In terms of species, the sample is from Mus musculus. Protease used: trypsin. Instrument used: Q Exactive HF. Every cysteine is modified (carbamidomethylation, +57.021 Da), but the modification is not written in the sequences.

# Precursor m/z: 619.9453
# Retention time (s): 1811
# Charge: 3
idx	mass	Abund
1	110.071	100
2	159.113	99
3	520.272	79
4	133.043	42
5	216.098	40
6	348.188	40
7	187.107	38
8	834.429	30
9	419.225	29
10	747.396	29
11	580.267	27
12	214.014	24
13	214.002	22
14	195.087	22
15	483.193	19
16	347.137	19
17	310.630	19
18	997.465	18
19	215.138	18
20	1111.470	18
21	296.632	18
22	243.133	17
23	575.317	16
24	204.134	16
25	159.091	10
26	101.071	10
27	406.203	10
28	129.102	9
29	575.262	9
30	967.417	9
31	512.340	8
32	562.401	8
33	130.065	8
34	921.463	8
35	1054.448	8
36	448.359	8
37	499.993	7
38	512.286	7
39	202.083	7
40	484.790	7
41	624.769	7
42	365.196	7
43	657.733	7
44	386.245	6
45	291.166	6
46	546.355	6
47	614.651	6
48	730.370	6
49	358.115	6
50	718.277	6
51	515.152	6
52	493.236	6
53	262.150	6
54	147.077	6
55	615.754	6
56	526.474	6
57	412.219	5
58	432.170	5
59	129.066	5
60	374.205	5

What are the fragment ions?
101.071,imm. Q
129.102,y1-H2O
133.043,imm. C(cam)
159.113,a2
187.107,b2
202.083,int. GSG
204.134,y2
216.098,int. AGS
291.166,y3
347.137,b3
348.188,y4
365.196,y8-H2O(2+)
374.205,y8(2+)
419.225,y5
520.272,y6
718.277,b7-H2O
730.370,y8-NH3
747.396,y8
834.429,y9
921.463,y10

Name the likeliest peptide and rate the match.
1. SVCSQSSSNSSQVTAGSGK (99%)

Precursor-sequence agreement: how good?
That is an error of -1.6 ppm, since the calculated m/z is 619.9463.

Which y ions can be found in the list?
y2, y3, y4, y5, y6, y8, y9 and y10.

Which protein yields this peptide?
CDKN2A-interacting protein (Cdkn2aip, Q8BI72), residues 204 to 222.

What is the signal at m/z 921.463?
The peak at m/z 921.463 is assigned to y10, which represents the last 10 residues (SSQVTAGSGK), charge 1+.